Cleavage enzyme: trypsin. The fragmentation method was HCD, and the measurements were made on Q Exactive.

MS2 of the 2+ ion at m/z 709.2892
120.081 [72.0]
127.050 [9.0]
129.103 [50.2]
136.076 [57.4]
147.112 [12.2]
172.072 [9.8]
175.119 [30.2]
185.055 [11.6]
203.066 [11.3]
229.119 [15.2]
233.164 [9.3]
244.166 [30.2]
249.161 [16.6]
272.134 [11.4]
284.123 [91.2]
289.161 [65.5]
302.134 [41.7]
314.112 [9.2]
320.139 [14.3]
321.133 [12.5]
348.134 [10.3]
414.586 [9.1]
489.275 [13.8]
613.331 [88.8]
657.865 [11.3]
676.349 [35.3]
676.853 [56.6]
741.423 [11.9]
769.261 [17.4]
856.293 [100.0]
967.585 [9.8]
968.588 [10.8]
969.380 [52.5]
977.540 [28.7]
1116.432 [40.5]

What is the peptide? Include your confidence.
DSVFLSC[+45.9877]SEDNR
ID confidence: 0.99
Close rivals: none in contention

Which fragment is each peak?
175.119 -> y1+ | 289.161 -> y2+ | 769.261 -> y6+ | 856.293 -> y7+ | 969.380 -> y8+ | 1116.432 -> y9+ | 203.066 -> b2+ | 302.134 -> b3+ | 272.134 -> y2-NH3+ | 185.055 -> b2-H2O+ | 284.123 -> b3-H2O+ | 120.081 -> imm(F)

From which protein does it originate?
Methylosome protein WDR77 (WDR77, Q9BQA1), residues 180 to 191.

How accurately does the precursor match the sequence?
The error is -0.8 ppm relative to the theoretical m/z of 709.2898.

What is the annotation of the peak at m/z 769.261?
The ion at m/z 769.261 is y6+, corresponding to the last 6 residues (CSEDNR), charge 1+.

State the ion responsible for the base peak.
At m/z 856.293: y7+, corresponding to the last 7 residues (SCSEDNR), charge 1+.